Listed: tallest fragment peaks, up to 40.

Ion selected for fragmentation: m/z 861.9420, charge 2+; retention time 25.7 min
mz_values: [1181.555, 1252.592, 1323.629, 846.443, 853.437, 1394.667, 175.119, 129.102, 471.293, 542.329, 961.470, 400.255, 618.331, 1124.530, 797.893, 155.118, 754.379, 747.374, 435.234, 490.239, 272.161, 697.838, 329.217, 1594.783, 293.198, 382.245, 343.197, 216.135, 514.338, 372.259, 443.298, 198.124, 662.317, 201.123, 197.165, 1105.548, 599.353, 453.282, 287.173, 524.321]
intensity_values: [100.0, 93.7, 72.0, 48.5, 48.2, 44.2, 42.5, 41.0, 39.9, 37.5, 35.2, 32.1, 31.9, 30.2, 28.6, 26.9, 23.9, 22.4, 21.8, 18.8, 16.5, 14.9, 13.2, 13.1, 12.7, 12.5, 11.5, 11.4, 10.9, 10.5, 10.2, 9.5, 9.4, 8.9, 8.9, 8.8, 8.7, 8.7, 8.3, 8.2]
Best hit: KSLAAAGYDVEKNNSR (99%)
Formula: C72H119N23O26
Theoretical neutral mass: 1721.8697 Da
Precursor mass error: -0.1 ppm
Bonds covered: 13 of 15
Organism: Mus musculus
Precursor neutral mass: 1721.869 Da
Order not shown by the fragments: N13-S15
Peak labels: 175.119 -> y1, 198.124 -> b2-H2O, 201.123 -> int. SL, 216.135 -> b2, 272.161 -> int. SLA, 329.217 -> b3, 343.197 -> int. SLAA, 372.259 -> a4, 382.245 -> b4-H2O, 400.255 -> b4, 443.298 -> a5, 453.282 -> b5-H2O, 471.293 -> b5, 490.239 -> y4, 514.338 -> a6, 524.321 -> b6-H2O, 542.329 -> b6, 599.353 -> b7, 618.331 -> y5, 662.317 -> y12²⁺, 697.838 -> y13²⁺, 747.374 -> y6, 754.379 -> y14²⁺, 797.893 -> y15²⁺, 846.443 -> y7, 853.437 -> precursor-NH3²⁺, 961.470 -> y8, 1105.548 -> b11, 1124.530 -> y9, 1181.555 -> y10, 1252.592 -> y11, 1323.629 -> y12, 1394.667 -> y13, 1594.783 -> y15

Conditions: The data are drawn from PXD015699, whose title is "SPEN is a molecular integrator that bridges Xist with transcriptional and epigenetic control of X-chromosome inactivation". This one is from Mus musculus. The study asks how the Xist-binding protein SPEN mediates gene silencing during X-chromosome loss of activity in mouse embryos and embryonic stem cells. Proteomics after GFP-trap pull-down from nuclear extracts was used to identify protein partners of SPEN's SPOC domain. The peptides come from proteins digested with trypsin. Setup: Q Exactive HF-X, HCD.